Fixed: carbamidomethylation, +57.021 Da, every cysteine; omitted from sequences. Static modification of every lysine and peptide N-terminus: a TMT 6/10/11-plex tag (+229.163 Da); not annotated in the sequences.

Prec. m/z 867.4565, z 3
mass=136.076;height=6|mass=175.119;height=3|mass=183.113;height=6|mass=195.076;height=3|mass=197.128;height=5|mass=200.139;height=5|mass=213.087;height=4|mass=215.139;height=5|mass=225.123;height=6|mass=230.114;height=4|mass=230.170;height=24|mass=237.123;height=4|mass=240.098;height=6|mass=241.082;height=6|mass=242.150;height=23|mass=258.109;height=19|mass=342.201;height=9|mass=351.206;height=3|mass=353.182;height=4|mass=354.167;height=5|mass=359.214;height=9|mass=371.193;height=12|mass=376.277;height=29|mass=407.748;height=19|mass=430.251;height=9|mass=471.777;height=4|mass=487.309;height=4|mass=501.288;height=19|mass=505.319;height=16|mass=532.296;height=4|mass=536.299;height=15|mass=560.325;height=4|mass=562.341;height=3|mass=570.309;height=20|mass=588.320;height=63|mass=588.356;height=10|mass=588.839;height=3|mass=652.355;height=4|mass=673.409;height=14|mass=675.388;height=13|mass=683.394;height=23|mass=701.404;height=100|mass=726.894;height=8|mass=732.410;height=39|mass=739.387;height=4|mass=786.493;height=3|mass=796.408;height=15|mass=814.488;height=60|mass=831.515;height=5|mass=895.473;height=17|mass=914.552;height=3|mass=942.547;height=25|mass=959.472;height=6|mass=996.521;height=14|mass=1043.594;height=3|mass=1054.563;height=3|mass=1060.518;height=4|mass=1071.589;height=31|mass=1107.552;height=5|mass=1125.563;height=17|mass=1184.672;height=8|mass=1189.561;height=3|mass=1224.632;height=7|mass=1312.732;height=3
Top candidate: EAASILQELQVETYGSM(ox)EK, probability 99%
PTMs: oxidation on M17 | Molecular formula: C107[13C]8H188N24[15N]2O39S | Monoisotopic mass: 2599.3457 Da | Precursor error: +0.8 ppm | Matched intensity: 84% | Precursor neutral mass: 2599.348 Da
What each peak is: 376.277 [y1], 505.319 [y2], 652.355 [y3], 739.387 [y4], 796.408 [y5], 959.472 [y6], 1060.518 [y7], 1189.561 [y8], 359.214 [b1], 430.251 [b2], 501.288 [b3], 588.320 [b4], 701.404 [b5], 814.488 [b6], 942.547 [b7], 1071.589 [b8], 1184.672 [b9], 1312.732 [b10], 487.309 [y2-18], 588.356 [y3-64], 675.388 [y4-64], 732.410 [y5-64], 895.473 [y6-64], 996.521 [y7-64], 1125.563 [y8-64], 1224.632 [y9-64], 570.309 [b4-18], 683.394 [b5-18], 1054.563 [b8-17], 560.325 [a4], 673.409 [a5], 786.493 [a6], 914.552 [a7], 1043.594 [a8], 230.114 [internal-AAS], 240.098 [internal-QE-18], 242.150 [internal-LQ], 258.109 [internal-QE], 353.182 [internal-LQE-18], 371.193 [internal-LQE], 136.076 [imm Y], 230.170 [cleaved tag]

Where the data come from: Derived from Rattus norvegicus. Experimental condition: material: whole brain. For digestion, trypsin was used. These are HCD spectra acquired on Orbitrap Fusion.